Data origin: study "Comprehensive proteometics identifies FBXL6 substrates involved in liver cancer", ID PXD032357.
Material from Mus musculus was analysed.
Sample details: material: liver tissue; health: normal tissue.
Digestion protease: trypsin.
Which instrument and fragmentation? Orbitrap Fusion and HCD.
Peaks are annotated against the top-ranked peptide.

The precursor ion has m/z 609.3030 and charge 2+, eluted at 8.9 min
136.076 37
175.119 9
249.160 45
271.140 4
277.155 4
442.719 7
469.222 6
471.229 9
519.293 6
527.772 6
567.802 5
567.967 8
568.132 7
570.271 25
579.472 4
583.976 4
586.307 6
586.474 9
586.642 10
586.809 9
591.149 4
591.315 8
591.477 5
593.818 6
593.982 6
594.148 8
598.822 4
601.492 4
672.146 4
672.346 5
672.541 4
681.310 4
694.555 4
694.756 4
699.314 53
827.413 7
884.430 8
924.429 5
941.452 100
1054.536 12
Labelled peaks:
y1: 175.12
y3: 469.22
y4: 570.27
y5: 699.31
y6: 941.45
y6++: 471.23
y7: 1054.54
y7++: 527.77
b2: 277.16
b3: 519.29
y6-NH3: 924.43
a2: 249.16
Y immonium: 136.08
Possible sequences:
  YIK(+114.04)ETYMR (near certain, 99%)
Mods: a diglycine remnant of ubiquitin on K3
Chemical formula: C54H84N14O16S
Monoisotopic mass: 1216.5910 Da
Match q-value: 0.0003
Measured neutral mass: 1216.591 Da